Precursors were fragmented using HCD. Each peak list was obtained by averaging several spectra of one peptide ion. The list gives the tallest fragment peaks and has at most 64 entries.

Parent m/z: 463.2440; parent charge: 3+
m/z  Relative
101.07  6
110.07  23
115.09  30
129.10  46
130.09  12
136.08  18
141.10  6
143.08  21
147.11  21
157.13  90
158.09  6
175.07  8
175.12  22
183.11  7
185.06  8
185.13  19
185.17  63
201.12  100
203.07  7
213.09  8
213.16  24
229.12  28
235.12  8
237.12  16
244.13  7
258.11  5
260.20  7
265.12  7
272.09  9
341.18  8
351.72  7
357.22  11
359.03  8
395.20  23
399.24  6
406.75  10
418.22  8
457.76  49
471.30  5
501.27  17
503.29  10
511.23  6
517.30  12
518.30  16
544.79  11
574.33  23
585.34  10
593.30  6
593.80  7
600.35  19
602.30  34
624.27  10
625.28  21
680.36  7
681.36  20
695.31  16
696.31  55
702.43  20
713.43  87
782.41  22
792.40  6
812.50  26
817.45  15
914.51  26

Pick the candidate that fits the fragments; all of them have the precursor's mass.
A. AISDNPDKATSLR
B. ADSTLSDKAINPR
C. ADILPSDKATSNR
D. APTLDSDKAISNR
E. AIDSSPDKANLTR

Option E.

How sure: 99%
Peaks accounted for: 175.12 (y1 +R), 503.29 (y4 +NLT), 574.33 (y5 +A), 702.43 (y6 +K), 351.72 (y6²⁺), 817.45 (y7 +D), 914.51 (y8 +P), 457.76 (y8²⁺), 501.27 (y9²⁺ +S), 544.79 (y10²⁺ +S), 602.30 (y11²⁺ +D), 185.13 (b2 +AI), 158.09 (y1-NH3), 593.30 (y11-H2O²⁺), 593.80 (y11-NH3²⁺), 157.13 (a2), 341.18 (internal PDK)